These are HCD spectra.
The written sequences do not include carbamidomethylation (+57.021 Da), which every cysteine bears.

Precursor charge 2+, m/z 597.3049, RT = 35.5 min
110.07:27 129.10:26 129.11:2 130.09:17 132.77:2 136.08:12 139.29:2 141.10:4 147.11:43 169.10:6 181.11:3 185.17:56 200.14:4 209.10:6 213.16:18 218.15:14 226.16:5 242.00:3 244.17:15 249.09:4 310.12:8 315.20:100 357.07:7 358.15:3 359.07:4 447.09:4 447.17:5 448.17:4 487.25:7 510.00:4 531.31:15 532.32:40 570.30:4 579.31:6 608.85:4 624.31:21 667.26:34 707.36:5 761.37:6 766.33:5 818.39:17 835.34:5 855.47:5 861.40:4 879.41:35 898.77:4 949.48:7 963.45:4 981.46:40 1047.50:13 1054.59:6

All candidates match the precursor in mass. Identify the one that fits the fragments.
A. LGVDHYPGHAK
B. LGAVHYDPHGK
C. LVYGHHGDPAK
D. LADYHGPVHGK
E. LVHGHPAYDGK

Option C.

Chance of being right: 0.99
Ion assignments:
mz,ion
110.07,immonium H
129.10,y_1-H2O+
130.09,y_1-NH3+
136.08,immonium Y
141.10,internal PA-CO
147.11,y_1+
169.10,internal PA
185.17,a_2+
200.14,y_2-H2O+
213.16,b_2+
218.15,y_2+
310.12,internal HGD
315.20,y_3+
358.15,internal YGH
447.17,internal HHGD
487.25,y_5+
570.30,b_5+
624.31,y_6+
707.36,b_6+
761.37,y_7+
818.39,y_8+
861.40,b_8-H2O+
879.41,b_8+
963.45,y_9-H2O+
981.46,y_9+
1047.50,b_10+